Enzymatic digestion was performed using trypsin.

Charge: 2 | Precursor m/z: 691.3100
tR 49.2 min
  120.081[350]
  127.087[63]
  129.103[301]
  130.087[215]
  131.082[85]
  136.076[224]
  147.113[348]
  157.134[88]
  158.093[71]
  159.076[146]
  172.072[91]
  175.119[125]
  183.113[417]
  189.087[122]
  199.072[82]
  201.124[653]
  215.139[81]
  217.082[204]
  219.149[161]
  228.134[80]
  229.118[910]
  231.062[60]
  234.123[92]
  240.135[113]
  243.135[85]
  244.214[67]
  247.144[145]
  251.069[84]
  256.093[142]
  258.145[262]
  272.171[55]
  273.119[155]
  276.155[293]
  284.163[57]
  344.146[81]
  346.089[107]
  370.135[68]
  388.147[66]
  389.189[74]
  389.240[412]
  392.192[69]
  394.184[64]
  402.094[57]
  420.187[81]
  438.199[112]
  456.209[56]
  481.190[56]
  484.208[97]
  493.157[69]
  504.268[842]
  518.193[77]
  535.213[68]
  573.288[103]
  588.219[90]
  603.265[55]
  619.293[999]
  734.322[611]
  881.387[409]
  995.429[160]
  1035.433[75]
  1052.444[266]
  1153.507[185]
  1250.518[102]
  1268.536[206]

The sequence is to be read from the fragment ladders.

With a charge of 2+, the precursor at m/z 691.3100 amounts to 1380.605 Da as a neutral molecule.

y series, read from the C-terminus, starting from water plus a proton (19.018):
y1 147.113: +128.095 = K
y2 276.155: +129.042 = E
y3 389.240: +113.085 = L/I
y4 504.268: +115.028 = D
y5 619.293: +115.025 = D
y6 734.322: +115.029 = D
y7 881.387: +147.065 = F
y8 995.429: +114.042 = N
y9 1052.444: +57.015 = G
y10 1153.507: +101.063 = T
y11 1268.536: +115.029 = D
From the last y ion to the intact peptide (MH+): 113.08 = L/I

Answer: the peptide is IDTGNFDDDLEK, with calculated mass 1380.605 Da. These steps cannot tell L from I.

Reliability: 0.99
Fragment assignments: y_5 at 619.293, b_2 at 229.118, y_4 at 504.268, a_2 at 201.124, y_6 at 734.322, y_3 at 389.240, y_7 at 881.387, F immonium at 120.081, y_1 at 147.113, y_1-H2O at 129.103, y_2 at 276.155, y_9 at 1052.444, y_2-H2O at 258.145, y_1-NH3 at 130.087, y_11 at 1268.536, internal DT at 217.082, y_10 at 1153.507, y_8 at 995.429, internal TGN at 273.119, internal TG at 159.076, internal DT-CO at 189.087, internal DDD at 346.089, y_11-H2O at 1250.518, b_5-NH3 at 484.208, internal GN at 172.072, internal LE at 243.135, internal TG-CO at 131.082, internal DT-H2O at 199.072, internal DDL at 344.146, internal LE-CO at 215.139, internal TGNF at 420.187, y_9-NH3 at 1035.433, internal FDDD at 493.157, internal DTGN at 388.147, internal DD at 231.062